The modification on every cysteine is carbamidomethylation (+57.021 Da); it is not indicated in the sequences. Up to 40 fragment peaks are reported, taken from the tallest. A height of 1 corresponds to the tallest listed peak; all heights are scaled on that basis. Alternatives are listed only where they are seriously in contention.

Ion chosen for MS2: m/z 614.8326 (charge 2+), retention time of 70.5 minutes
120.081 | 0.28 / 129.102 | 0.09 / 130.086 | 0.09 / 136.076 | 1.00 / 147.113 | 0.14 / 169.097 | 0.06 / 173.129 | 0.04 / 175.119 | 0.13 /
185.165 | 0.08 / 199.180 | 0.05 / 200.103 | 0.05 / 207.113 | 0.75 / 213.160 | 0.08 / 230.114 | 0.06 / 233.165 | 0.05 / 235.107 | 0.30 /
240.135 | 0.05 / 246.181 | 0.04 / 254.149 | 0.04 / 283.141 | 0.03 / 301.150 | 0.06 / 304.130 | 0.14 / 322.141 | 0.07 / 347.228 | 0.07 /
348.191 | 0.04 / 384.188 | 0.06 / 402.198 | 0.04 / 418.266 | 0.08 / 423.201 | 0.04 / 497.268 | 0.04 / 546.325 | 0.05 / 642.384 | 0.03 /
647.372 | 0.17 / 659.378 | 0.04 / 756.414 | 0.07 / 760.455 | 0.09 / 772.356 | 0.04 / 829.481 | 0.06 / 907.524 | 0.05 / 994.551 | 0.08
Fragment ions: 147.113: y1 +K | 246.181: y2 +V | 347.228: y3 +T | 418.266: y4 +A | 546.325: y5 +Q | 647.372: y6 +T | 760.455: y7 +L | 907.524: y8 +F | 994.551: y9 +S | 235.107: b2 +AY | 322.141: b3 +S | 129.102: y1-H2O | 130.086: y1-NH3 | 304.130: b3-H2O | 207.113: a2 | 200.103: QA internal | 230.114: TQ internal | 283.141: TQA-H2O internal | 301.150: TQA internal | 348.191: SFL internal | 402.198: TQAT internal | 120.081: imm. F | 136.076: imm. Y
Peptide call: AYSFLTQATVK
Posterior probability: 99%
PTMs: none; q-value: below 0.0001; From protein: Uncharacterized protein (PMI2972, B4EZY3); Residues: 2-12; Species: Proteus mirabilis; Neutral mass: 1227.651 Da

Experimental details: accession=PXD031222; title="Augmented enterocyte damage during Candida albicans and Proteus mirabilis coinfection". Species in the dataset: Candida albicans and Proteus mirabilis HI4320. Sample conditions: strain: HI4320; medium: KBM cell culture medium; treatment: none (unconditioned medium); time: 5 h. Protease: trypsin. The peptides were measured on Q Exactive HF.